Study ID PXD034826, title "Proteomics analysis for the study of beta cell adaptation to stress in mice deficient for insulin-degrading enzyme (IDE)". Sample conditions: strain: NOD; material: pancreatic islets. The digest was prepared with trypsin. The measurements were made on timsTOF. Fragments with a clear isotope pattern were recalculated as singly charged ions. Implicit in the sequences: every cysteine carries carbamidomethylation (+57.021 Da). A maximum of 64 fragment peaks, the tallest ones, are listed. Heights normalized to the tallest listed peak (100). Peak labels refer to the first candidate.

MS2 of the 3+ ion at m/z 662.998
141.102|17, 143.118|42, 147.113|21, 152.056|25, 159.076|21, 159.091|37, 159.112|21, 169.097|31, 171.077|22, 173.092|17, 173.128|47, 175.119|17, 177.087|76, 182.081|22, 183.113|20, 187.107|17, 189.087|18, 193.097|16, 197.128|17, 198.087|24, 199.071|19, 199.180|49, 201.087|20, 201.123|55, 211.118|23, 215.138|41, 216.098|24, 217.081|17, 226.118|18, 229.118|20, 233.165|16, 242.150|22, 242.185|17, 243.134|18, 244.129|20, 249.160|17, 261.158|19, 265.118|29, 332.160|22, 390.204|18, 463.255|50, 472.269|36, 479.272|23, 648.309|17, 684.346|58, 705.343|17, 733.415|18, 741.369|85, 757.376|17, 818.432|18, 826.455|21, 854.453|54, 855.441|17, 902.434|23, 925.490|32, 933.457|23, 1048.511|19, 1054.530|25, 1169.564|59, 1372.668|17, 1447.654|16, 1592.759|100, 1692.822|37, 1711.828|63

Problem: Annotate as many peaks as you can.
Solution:
m/z 177.09: y2+ +SA
m/z 705.34: y7+
m/z 818.43: y8+ +I
m/z 933.46: y9+ +D
m/z 472.27: b4+
m/z 684.35: b6+ +PD
m/z 741.37: b7+ +G
m/z 854.45: b8+ +L
m/z 925.49: b9+ +A
m/z 463.26: b9++
m/z 1054.53: b10+ +E
m/z 1169.56: b11+ +D
m/z 1711.83: b16+
m/z 159.08: y2-H2O+
m/z 211.12: b2-NH3+
m/z 826.46: a8+
m/z 242.15: internal GLA

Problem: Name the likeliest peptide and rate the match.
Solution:
1. ARPFPDGLAEDIDKGEVSA [confident]